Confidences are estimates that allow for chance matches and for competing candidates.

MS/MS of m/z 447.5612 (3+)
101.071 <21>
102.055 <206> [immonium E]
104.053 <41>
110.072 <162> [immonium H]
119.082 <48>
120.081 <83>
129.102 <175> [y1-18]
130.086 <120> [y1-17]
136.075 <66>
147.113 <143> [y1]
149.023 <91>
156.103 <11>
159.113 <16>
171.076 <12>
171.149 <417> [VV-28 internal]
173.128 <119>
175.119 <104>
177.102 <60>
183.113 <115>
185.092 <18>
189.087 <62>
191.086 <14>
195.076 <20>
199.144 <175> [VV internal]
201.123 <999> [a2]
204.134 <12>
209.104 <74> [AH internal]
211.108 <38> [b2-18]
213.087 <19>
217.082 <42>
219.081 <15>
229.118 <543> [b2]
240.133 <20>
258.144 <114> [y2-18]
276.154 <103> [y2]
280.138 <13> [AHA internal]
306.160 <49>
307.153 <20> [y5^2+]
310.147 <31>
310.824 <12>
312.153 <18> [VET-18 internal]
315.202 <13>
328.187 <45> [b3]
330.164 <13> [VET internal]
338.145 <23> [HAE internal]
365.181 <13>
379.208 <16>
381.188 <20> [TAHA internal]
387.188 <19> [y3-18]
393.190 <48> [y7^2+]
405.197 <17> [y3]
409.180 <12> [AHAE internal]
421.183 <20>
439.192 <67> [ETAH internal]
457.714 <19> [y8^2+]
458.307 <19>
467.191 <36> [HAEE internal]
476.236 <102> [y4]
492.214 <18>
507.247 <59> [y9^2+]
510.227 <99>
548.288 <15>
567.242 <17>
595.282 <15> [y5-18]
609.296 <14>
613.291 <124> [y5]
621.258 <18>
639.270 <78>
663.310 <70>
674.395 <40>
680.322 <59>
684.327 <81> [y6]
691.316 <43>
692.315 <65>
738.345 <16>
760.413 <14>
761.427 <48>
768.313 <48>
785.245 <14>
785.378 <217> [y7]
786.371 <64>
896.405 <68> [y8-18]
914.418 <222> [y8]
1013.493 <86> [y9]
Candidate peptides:
* VEVVETAHAEEK, probability 0.99
PTMs: none; Chemical formula: C57H93N15O22; Precursor mass error: -0.1 ppm; Source protein: Dehydrin (LOC100816984, C6TAX7); Protein positions: 123-134; Neutral mass: 1339.662 Da; Residues the ladder does not order: V1-E2

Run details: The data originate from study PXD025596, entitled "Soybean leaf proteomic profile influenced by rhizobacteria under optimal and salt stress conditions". Source organism: Glycine max. The sample: material: leaf; setting: growth chamber, vermiculite; time: 28 days after planting. Proteins were cut into peptides with trypsin. The peptides were measured on Q Exactive HF.